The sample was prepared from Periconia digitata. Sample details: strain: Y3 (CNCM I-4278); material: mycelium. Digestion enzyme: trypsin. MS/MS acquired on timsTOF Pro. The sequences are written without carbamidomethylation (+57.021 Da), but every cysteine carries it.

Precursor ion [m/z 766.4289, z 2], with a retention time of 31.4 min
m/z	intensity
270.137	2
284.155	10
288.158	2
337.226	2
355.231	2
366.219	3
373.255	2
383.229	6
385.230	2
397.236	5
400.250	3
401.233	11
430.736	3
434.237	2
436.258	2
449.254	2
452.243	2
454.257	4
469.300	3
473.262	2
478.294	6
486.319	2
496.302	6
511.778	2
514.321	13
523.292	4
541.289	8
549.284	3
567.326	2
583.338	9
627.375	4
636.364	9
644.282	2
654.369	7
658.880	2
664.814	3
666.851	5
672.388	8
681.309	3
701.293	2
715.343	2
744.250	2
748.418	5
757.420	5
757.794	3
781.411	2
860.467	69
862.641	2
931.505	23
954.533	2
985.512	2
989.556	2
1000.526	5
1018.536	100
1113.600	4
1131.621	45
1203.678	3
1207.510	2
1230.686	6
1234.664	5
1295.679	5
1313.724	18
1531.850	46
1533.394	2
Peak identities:
mz,ion
549.284,y5
860.467,y8 +PTL
430.736,y8++
931.505,y9 +A
1018.536,y10 +S
1131.621,y11 +L
1230.686,y12 +V
401.233,b4
514.321,b5 +L
672.388,b7 +SA
1000.526,y10-H2O
1113.600,y11-H2O
1313.724,y13-H2O
284.155,b3-H2O
383.229,b4-H2O
583.338,b6-H2O
757.420,precursor-H2O++
1531.850,precursor
Sequence: LSTVLSAPTLTVSDK, 90%
Mods: none
Monoisotopic mass: 1530.8505 Da
Error: -4.7 ppm
Explained intensity: 72%
Cleavages seen: 6 of 14
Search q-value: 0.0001
Protein: ATP synthase subunit 5, mitochondrial (PDIGIT_LOCUS12720, A0A9W4XPI7)
Precursor neutral mass: 1530.843 Da
Residues the ladder does not order: L1-T3, P8-L10, T11-K15